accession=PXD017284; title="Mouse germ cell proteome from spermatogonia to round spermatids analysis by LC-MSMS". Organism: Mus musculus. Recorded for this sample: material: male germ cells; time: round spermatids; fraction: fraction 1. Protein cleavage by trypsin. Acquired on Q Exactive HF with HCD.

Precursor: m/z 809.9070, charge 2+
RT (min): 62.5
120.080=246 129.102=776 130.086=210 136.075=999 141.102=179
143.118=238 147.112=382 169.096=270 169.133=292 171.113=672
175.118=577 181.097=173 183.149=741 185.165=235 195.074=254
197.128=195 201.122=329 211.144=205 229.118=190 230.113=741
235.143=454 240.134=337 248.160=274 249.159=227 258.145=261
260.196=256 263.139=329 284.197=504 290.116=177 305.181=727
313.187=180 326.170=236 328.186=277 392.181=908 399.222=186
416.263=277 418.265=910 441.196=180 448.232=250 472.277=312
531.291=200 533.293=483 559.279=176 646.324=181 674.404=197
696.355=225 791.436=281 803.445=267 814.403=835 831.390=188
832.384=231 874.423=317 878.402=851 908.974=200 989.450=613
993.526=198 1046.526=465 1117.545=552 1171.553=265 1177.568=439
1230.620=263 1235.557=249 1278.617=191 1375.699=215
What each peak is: y1 (175.118), y3 (416.263), y4 (531.291), y5 (646.324), y7 (874.423), y8 (989.450), y9 (1117.545), y9 2+ (559.279), y10 (1230.620), b2 (201.122), b3 (258.145), b3-H2O (240.134)
Top hit: VTGMLKDVEDDLQR (confident)
Mods: none; Molecular formula: C67H115N19O25S; Monoisotopic mass: 1617.8032 Da; Share of listed intensity explained: 18%; Bonds covered: 10 of 13; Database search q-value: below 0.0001; Protein's organism: Mus musculus; Stretches of unproven order: V1-T2, V8-E9, L12-Q13
Probably mixed in: ENPTMNEELIC[Carbamidomethyl]LR [z=2] - y3 (448.232), y5 (674.404), y6 (803.445), y8 (1046.526), y9 (1177.568), y10 (1278.617)